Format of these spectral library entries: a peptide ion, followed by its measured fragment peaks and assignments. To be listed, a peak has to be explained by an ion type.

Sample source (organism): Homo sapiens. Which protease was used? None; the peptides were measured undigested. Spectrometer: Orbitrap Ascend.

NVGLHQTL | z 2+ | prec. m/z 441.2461
(110.071, 12) [imm. H]
(132.102, 9) [y1]
(186.124, 100) [a2]
(214.119, 11) [b2]
(233.150, 6) [y2]
(251.150, 5) [internal-LH]
(266.125, 16) [internal-HQ]
(308.172, 31) [internal-GLH]
(436.231, 28) [internal-GLHQ]
(480.258, 6) [y4-H2O]
(498.267, 19) [y4]
(650.362, 30) [y6-H2O]
(668.373, 58) [y6]
(767.447, 4) [y7]
Estimated confidence: secure

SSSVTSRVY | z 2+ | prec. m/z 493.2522
(136.076, 6) [imm. Y]
(147.077, 7) [a2]
(157.061, 3) [b2-H2O]
(173.129, 3) [internal-VT-CO]
(175.072, 6) [b2]
(182.081, 8) [y1]
(201.123, 6) [internal-VT]
(244.093, 14) [b3-H2O]
(343.161, 5) [b4-H2O]
(437.251, 3) [y3]
(524.283, 20) [y4]
(625.331, 100) [y5]
(705.354, 7) [b7]
(724.400, 28) [y6]
(793.418, 40) [y7-H2O]
(804.425, 7) [b8]
(811.432, 61) [y7]
(898.461, 4) [y8]
Estimated confidence: secure